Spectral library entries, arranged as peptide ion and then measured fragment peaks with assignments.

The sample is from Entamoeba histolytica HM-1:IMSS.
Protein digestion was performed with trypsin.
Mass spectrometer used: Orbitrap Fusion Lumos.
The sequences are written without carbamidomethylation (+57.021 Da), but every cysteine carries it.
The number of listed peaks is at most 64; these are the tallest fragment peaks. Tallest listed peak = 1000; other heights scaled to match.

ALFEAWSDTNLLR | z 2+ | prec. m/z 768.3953
(300.203,1000);
(244.213,961);
(1004.516,627) <y8>;
(818.436,531) <y7>;
(1075.552,493) <y9>;
(185.128,417) <b2>;
(230.114,389);
(298.212,350);
(212.103,333);
(157.133,330) <a2>;
(277.118,320);
(195.076,276);
(369.250,238);
(1204.595,231) <y10>;
(213.087,219);
(260.197,215);
(323.135,212);
(616.378,195) <y5>;
(419.228,188);
(185.165,177);
(235.108,173);
(348.156,157) <internal FEA>;
(175.119,142) <y1>;
(249.124,130);
(731.403,130) <y6>;
(331.234,125);
(1351.663,123) <y11>;
(306.145,116);
(185.092,112);
(340.197,108);
(348.192,104);
(341.144,103);
(159.091,100) <imm(W)>;
(332.197,99) <b3>;
(301.116,99);
(173.128,95);
(490.266,87);
(461.240,79) <b4>;
(237.123,74);
(487.293,69);
(820.996,68);
(213.160,65);
(256.166,63);
(207.113,63);
(629.397,63);
(1068.097,61);
(382.136,59);
(397.292,59);
(281.124,59);
(153.066,55);
(440.288,54);
(249.091,54);
(201.124,51);
(239.114,50);
(341.255,49);
(287.176,48);
(214.054,48);
(288.204,48) <y2>;
(240.098,48);
(504.318,48);
(267.109,48);
(242.186,47);
(643.405,47);
(272.125,47)
Match confidence: almost certain, 99%

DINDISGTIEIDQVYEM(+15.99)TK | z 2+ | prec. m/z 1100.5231
(458.189,1000) <b4>;
(201.123,604) <a2>;
(1629.769,518) <y14>;
(229.118,463) <b2>;
(687.306,369) <y5>;
(1565.758,333) <y14-CH4SO>;
(1271.578,331) <y10>;
(343.161,314) <b3>;
(244.213,298);
(1207.578,267) <y10-CH4SO>;
(230.077,240) <internal ND>;
(1029.452,236) <y8>;
(1384.661,227) <y11>;
(1259.606,189);
(486.304,181);
(1142.528,180) <y9>;
(1542.714,159) <y13>;
(543.278,151) <a5>;
(1543.749,146);
(571.271,141) <b5>;
(1372.686,136);
(786.372,135) <y6>;
(524.239,133) <y4>;
(965.457,131) <y8-CH4SO>;
(175.119,123);
(315.167,123) <a3>;
(395.194,122) <y3>;
(411.224,121);
(1188.555,115);
(1611.746,113) <y14-H2O>;
(623.298,110) <y5-CH4SO>;
(1478.714,109);
(1227.559,108);
(226.154,106);
(1002.973,104);
(841.248,102);
(669.294,99) <y5-H2O>;
(300.202,99);
(1430.633,96);
(420.189,95);
(341.143,93);
(1041.470,93) <b10-NH3>;
(1088.375,92);
(228.134,91) <internal IN>;
(1023.465,91);
(1082.557,90);
(526.251,89);
(527.353,86);
(246.127,85);
(1083.539,85);
(720.619,84);
(433.087,83);
(298.139,80);
(219.798,77);
(341.182,74);
(358.701,72)
Match confidence: almost certain, 99%

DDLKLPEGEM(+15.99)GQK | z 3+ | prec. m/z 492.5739
(185.056,1000);
(891.386,743) <y8>;
(665.291,724) <y6>;
(159.113,666);
(187.144,634);
(159.092,614);
(203.066,600) <a2>;
(601.294,589) <y6-CH4SO>;
(244.213,581);
(585.324,573) <b5>;
(242.186,465);
(827.389,435) <y8-CH4SO>;
(231.061,429) <b2>;
(770.382,380);
(479.228,345) <y4>;
(170.060,340);
(567.314,320) <b5-H2O>;
(523.744,308);
(796.393,277);
(446.197,273) <y8^2+>;
(415.230,264) <y4-CH4SO>;
(332.193,258) <y3>;
(201.123,256);
(909.420,254);
(227.103,251);
(355.270,243) <internal LKL>;
(173.129,241);
(651.276,225);
(270.180,225);
(776.322,220) <y7-H2O>;
(244.166,213);
(734.346,212);
(547.262,210);
(712.324,201);
(159.076,184);
(218.150,184);
(1004.468,184) <y9>;
(472.240,176) <b4>;
(510.250,172);
(300.203,171);
(289.133,169);
(798.330,169);
(199.181,168);
(199.108,165);
(794.335,162) <y7>;
(573.278,161);
(437.193,153) <y8-H2O^2+>;
(215.139,148);
(197.165,146);
(758.405,145);
(306.160,141);
(344.145,140) <b3>;
(454.229,139) <b4-H2O>;
(855.367,135);
(337.259,129);
(175.119,123);
(587.279,120);
(187.108,119);
(157.133,115);
(187.071,114);
(696.336,111);
(509.747,111);
(682.373,110) <b6>;
(267.117,109)
Match confidence: almost certain, 99%

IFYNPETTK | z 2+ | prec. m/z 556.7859
(173.128,1000);
(129.102,856) <y1-H2O>;
(244.213,722);
(300.203,641);
(120.081,615) <imm(F)>;
(233.165,489) <a2>;
(575.303,484) <y5>;
(212.139,467);
(852.409,458) <y7>;
(201.123,374);
(244.166,371);
(147.113,352) <y1>;
(856.476,328);
(874.488,282);
(136.076,275) <imm(Y)>;
(240.134,268);
(745.445,260);
(261.158,259) <b2>;
(999.476,226) <y8>;
(130.086,199) <y1-NH3>;
(689.346,176) <y6>;
(632.361,157);
(215.139,149);
(397.292,126);
(243.133,117);
(275.208,114);
(349.208,110) <y3>;
(369.177,103);
(476.280,102);
(358.161,101);
(358.253,90);
(199.144,89);
(227.103,81);
(738.360,77);
(175.119,76);
(499.323,75);
(676.852,74);
(242.186,69);
(216.098,67);
(737.358,67);
(517.335,66);
(328.150,66) <internal PET>;
(278.113,63);
(155.118,61);
(221.145,61);
(340.198,61);
(733.396,60);
(226.118,59);
(408.225,57);
(727.438,56);
(245.077,56);
(615.346,56);
(283.144,56);
(388.292,53);
(199.108,53);
(183.113,51);
(363.689,50);
(244.129,50);
(732.371,49);
(612.333,48);
(951.548,48);
(357.250,46);
(435.218,46);
(623.315,46)
Match confidence: almost certain, 99%

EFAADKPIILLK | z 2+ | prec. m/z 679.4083
(249.123,1000) <a2>;
(147.113,753) <y1>;
(696.501,613) <y6>;
(260.197,473) <y2>;
(277.118,440) <b2>;
(1081.702,438) <y10>;
(1010.659,392) <y9>;
(939.624,346) <y8>;
(670.402,343) <parent-H2O^2+>;
(541.352,308) <y10^2+>;
(330.145,288) <b3-H2O>;
(231.113,277);
(985.534,263) <b9>;
(824.596,261) <y7>;
(348.155,229) <b3>;
(244.213,226);
(373.281,211) <y3>;
(1098.618,205) <b10>;
(437.312,198) <internal PIIL>;
(259.108,190) <b2-H2O>;
(324.228,189) <internal PII>;
(647.330,181);
(709.424,178);
(614.886,178) <y11^2+>;
(967.524,161) <b9-H2O>;
(822.508,161);
(304.161,152);
(854.440,125) <b8-H2O>;
(244.129,125) <internal DK>;
(872.450,123) <b8>;
(302.150,121);
(751.470,114);
(226.119,112);
(486.365,110) <y4>;
(638.386,105);
(565.407,102);
(1080.609,101) <b10-H2O>;
(550.396,99) <internal PIILL>;
(505.834,95) <y9^2+>;
(935.591,95);
(990.498,93);
(300.203,91);
(211.144,89) <internal PI>;
(258.108,89) <internal AAD>;
(401.181,85) <b4-H2O>;
(567.350,81);
(242.186,79) <y2-H2O>;
(452.323,76) <internal KPII>;
(1002.582,69);
(175.119,65);
(864.554,65);
(199.180,63) <internal II-CO>;
(596.340,63);
(227.175,61) <internal II>;
(183.149,59) <internal PI-CO>;
(662.315,59) <b6>;
(534.218,56) <b5>;
(525.303,56);
(516.207,55) <b5-H2O>;
(201.123,54);
(219.113,53) <internal FA>;
(793.516,52);
(775.399,51);
(757.388,50)
Match confidence: almost certain, 99%